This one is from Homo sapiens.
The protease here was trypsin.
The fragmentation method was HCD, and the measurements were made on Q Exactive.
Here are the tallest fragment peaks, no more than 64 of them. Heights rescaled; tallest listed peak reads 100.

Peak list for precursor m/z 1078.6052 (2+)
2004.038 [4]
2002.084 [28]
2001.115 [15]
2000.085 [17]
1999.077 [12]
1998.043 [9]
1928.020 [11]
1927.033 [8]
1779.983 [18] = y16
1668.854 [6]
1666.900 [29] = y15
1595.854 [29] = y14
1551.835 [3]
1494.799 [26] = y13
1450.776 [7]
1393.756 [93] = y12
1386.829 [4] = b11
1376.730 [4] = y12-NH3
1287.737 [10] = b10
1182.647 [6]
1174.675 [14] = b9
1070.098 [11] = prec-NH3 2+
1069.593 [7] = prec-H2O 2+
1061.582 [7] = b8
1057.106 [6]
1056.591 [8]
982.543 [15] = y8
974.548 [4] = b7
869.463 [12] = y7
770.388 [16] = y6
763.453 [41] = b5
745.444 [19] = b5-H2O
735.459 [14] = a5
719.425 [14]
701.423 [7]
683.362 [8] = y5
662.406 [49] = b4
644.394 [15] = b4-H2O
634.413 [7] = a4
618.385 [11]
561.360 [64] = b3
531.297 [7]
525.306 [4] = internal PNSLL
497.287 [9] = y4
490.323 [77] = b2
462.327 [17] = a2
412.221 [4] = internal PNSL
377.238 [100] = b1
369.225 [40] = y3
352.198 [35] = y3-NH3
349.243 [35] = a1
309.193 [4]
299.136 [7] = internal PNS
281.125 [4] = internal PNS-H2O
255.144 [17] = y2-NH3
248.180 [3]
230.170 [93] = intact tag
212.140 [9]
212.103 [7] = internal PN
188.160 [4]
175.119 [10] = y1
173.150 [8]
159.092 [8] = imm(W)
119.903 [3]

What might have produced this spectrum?
(tmt)-FLATTPNSLLVSWQPPR
Match confidence: 99%
Alternative assignments: none close

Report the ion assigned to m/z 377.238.
Ion: b1. m/z: 377.238. Corresponds to the first residue (F), charge 1+.